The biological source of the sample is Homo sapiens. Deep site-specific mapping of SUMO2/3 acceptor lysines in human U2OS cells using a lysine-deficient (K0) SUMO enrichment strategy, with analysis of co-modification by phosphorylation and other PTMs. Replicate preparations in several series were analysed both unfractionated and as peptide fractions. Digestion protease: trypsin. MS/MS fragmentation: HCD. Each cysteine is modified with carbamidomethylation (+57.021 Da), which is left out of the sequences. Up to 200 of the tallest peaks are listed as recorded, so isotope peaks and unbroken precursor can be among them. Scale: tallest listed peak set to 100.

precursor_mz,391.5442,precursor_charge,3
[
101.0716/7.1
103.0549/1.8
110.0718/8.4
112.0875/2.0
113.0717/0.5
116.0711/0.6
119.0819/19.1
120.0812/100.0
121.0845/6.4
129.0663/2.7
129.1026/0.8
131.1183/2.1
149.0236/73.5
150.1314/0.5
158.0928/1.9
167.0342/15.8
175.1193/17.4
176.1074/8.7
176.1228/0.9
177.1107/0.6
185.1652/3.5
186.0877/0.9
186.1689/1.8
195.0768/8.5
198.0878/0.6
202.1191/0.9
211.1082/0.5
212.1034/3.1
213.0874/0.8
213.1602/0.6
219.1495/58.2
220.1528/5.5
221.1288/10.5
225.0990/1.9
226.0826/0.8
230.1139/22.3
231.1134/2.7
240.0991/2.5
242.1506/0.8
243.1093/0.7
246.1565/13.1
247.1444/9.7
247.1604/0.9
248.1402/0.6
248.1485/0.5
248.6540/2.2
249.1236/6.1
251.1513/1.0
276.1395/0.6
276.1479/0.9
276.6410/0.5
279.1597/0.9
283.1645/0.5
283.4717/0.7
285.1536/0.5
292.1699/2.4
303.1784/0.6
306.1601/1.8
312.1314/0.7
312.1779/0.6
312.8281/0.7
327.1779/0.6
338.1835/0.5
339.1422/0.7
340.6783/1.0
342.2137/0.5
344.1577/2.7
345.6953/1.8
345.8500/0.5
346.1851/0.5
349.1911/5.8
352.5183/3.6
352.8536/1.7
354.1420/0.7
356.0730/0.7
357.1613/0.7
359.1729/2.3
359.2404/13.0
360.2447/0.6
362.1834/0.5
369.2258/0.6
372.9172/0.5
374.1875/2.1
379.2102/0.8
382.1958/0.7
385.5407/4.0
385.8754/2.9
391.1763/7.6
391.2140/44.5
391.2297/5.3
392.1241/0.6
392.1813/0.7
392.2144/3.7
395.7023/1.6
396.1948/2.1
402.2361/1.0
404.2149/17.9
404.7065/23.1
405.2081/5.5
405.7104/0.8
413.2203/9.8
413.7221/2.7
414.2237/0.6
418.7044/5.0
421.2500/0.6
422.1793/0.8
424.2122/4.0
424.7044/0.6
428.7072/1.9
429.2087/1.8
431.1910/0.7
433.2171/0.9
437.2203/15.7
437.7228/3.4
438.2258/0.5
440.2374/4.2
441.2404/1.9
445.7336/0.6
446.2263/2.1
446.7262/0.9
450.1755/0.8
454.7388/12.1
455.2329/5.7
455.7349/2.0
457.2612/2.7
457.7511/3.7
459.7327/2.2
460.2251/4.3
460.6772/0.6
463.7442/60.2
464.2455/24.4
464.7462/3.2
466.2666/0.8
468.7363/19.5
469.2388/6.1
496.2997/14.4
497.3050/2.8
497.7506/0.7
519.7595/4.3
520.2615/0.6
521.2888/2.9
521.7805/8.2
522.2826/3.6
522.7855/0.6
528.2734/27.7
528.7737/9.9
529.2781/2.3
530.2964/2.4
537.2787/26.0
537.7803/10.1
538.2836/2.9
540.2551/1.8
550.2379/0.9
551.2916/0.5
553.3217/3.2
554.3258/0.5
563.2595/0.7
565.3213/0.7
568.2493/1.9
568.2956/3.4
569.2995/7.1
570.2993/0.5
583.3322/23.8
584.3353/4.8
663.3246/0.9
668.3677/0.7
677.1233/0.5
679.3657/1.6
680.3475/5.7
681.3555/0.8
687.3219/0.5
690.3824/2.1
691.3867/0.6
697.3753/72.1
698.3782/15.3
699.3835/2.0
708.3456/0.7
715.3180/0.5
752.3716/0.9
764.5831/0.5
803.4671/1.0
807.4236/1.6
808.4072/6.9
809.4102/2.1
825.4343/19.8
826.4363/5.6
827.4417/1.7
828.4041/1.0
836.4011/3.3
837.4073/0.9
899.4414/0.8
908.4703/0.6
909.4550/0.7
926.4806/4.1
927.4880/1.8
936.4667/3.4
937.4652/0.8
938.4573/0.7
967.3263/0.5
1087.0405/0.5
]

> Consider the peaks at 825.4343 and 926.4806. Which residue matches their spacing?
Observed difference: 101.0463. Matching residue: threonine (T). Residue mass: 101.0477.

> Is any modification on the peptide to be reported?
The answer is no.

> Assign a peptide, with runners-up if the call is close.
VFTQNSHLAR
Chance of being right: 99%

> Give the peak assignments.
imm(F)	120.0812
y6	697.3753
y8++	463.7442
a2	219.1495
y9-H2O++	528.2734
y9++	537.2787
y8++ 13C	464.2455
y5	583.3322
y7-NH3++	404.7065
internal TQ	230.1139
y7	825.4343
y7-H2O++	404.2149
y1	175.1193
y6 13C	698.3782
y4	496.2997
y2	246.1565
y3	359.2404
y8-H2O++	454.7388
internal FT-CO	221.1288
y9++ 13C	537.7803
y9-H2O++ 13C	528.7737
y7++	413.2203
b2	247.1444
imm(H)	110.0718
imm(Q)	101.0716
y7-NH3	808.4072
imm(F) 13C	121.0845
internal FT	249.1236
y6++	349.1911
b8-H2O++	455.2329
y6-NH3	680.3475
y7 13C	826.4363
a2 13C	220.1528
y7-NH3++ 13C	405.2081
y5 13C	584.3353
y8	926.4806
parent-H2O+++	385.5407
y8++ 13C2	464.7462
internal TQ-H2O	212.1034
parent-H2O+++ 13C	385.8754
y9++ 13C2	538.2836
y4 13C	497.3050
internal TQN	344.1577
y7++ 13C	413.7221
internal FT-H2O	231.1134
y5++	292.1699
y9-H2O++ 13C2	529.2781
y4++	248.6540
y7-NH3 13C	809.4102
y6 13C2	699.3835
imm(R-NH3)	112.0875
b8-H2O++ 13C	455.7349
internal SH	225.0990
y1-NH3	158.0928
y8 13C	927.4880
y7 13C2	827.4417
y7-H2O	807.4236
y6-H2O	679.3657
y6-NH3++	340.6783
internal HL	251.1513
y1 13C	176.1228
y2 13C	247.1604
internal TQ-CO	202.1191
y7-NH3++ 13C2	405.7104
y6-NH3 13C	681.3555
y5-H2O	565.3213
internal QN	243.1093
internal NSH	339.1422
internal TQNS	431.1910
b8-H2O	909.4550
y3 13C	360.2447
y8-H2O	908.4703
y7++ 13C2	414.2237
y5-H2O++	283.1645
b2 13C	248.1485
y3-NH3	342.2137
internal SHL	338.1835

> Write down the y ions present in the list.
y1, y2, y3, y4, y5, y6, y7, y8 and y9.

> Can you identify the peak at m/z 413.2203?
The peak at m/z 413.2203 comes from y7++, that is, the last 7 residues (QNSHLAR), charge 2+.